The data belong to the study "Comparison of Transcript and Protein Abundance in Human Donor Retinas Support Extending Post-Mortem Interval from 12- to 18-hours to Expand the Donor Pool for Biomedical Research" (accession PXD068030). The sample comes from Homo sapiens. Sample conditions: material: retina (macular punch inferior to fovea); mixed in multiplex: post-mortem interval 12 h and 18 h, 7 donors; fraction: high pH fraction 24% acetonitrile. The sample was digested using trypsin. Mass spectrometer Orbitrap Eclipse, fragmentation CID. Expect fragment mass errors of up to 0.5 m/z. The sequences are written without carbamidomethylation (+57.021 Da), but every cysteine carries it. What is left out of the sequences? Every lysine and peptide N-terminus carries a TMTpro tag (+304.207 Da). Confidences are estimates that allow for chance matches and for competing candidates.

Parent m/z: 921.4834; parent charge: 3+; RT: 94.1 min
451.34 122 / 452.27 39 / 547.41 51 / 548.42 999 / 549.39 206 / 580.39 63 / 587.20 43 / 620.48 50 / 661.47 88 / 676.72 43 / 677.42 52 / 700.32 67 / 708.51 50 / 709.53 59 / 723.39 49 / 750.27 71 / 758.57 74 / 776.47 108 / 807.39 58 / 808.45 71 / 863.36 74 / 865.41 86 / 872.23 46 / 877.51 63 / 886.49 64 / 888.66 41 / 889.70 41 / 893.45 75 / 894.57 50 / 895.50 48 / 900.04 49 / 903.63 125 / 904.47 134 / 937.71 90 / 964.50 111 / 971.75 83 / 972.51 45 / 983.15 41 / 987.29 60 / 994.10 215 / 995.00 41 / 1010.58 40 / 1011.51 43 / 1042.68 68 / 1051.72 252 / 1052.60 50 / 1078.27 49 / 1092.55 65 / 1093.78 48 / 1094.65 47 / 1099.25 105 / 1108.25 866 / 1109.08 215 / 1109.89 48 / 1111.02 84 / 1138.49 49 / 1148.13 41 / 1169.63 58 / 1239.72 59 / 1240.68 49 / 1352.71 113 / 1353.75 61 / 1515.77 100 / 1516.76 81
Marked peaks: y2+ = 548.42; b18++ = 1108.25; b17++ = 1051.72; b16++ = 994.10; y2+ isotope = 549.39; y1+ = 451.34; b10+ = 1352.71; b7+ = 964.50; y4+ = 776.47; b18-H2O++ = 1099.25; b11+ = 1515.77; b15++ = 937.71; y3+ = 661.47; b6+ = 865.41; b11+ isotope = 1516.76; b8+ = 1092.55; b10+ isotope = 1353.75; b9+ = 1239.72; b9+ isotope = 1240.68; y1+ isotope = 452.27
Leading candidate: DSDGSVVQFLYGEDGLDIPK
Match confidence: 0.99
Calculated monoisotopic mass: 2761.4307 Da; Precursor error: -0.9 ppm; Bond coverage: 11 of 19; Protein match: DNA-directed RNA polymerase I subunit RPA1 (POLR1A, O95602); Protein positions: 1009-1028; Organism: Homo sapiens; Order not shown by the fragments: D1-V6, G12-G15